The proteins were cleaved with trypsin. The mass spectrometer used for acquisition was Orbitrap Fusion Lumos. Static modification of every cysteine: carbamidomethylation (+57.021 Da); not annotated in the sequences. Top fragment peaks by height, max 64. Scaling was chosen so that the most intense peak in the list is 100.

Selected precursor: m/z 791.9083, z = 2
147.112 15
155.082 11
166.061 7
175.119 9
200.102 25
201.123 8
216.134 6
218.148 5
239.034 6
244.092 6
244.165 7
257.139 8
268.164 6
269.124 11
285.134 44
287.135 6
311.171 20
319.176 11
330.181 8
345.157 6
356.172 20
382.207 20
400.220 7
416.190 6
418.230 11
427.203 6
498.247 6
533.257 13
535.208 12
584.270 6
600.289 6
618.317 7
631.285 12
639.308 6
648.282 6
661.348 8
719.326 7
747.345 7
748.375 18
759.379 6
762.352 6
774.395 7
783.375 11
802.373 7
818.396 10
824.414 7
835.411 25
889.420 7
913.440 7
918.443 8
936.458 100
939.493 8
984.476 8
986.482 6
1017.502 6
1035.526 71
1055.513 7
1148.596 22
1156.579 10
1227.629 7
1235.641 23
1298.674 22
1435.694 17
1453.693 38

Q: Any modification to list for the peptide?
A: None to report.

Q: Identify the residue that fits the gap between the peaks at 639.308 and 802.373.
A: With a residue mass of 163.063, tyrosine (Y) matches the gap of 163.065.

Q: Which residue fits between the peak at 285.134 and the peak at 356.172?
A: Between the peaks lies a gap of 71.038, matching alanine (A), for which the residue mass is 71.037.

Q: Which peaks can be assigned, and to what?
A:
- y1 +K, 147.112
- y2 +P, 244.165
- y5 +HEE, 639.308
- y6 +Y, 802.373
- y8 +AI, 986.482
- y10 +AV, 1156.579
- y11 +A, 1227.629
- y12 +A, 1298.674
- b2 +FH, 285.134
- b3 +A, 356.172
- b4 +A, 427.203
- b5 +A, 498.247
- a2, 257.139

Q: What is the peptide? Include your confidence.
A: FHAAAVAIYHEEPK (confidence 0.90)
Probably co-isolated: AGAFSLVTSSKDEAAK [z=2] - b3 200.102, y2 218.148, y4 418.230, y5 533.257, y6 661.348, y8 835.411, y9 936.458, y10 1035.526, y12 1235.641, b15 1435.694